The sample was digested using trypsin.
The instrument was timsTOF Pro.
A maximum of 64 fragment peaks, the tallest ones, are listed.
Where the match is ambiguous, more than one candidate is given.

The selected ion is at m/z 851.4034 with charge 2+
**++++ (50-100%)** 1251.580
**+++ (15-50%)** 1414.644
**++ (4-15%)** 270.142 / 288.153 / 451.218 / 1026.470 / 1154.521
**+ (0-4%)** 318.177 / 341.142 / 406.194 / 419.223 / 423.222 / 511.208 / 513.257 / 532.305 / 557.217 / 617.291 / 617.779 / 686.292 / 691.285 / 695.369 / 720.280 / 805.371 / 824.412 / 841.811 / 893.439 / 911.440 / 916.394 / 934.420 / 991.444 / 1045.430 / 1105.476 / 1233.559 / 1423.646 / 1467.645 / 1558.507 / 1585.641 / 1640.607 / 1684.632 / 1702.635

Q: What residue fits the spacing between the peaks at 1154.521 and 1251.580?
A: The step is 97.059; proline (P) has residue mass 97.053 and matches it.

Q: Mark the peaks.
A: 270.14: b3-H2O | 288.15: b3 | 318.18: y3 | 341.14: PQD internal | 406.19: EYL internal | 419.22: y4 | 423.22: a4 | 451.22: b4 | 532.31: y5 | 557.22: PQDSE internal | 617.29: y11-H2O++ | 617.78: y11-NH3++ | 695.37: y6 | 720.28: PQDSEY internal | 824.41: y7 | 893.44: y8-H2O | 911.44: y8 | 1026.47: y9 | 1154.52: y10 | 1233.56: y11-H2O | 1251.58: y11 | 1414.64: y12 | 1423.65: b13-H2O

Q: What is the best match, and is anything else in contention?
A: SSLYPQDSEYLTGNK
Estimated confidence: 99%
Runners-up: none found

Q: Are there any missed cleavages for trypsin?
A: The peptide contains none.

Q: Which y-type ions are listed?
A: y3, y4, y5, y6, y7, y8, y9, y10, y11 and y12.

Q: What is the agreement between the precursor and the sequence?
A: The theoretical m/z is 851.4019, which gives an error of +1.7 ppm.

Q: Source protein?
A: Complement component 1, r subcomponent (A0A8C2AEJ9, Cyprinus carpio), residues 316 to 330 (shared; other genes: 2).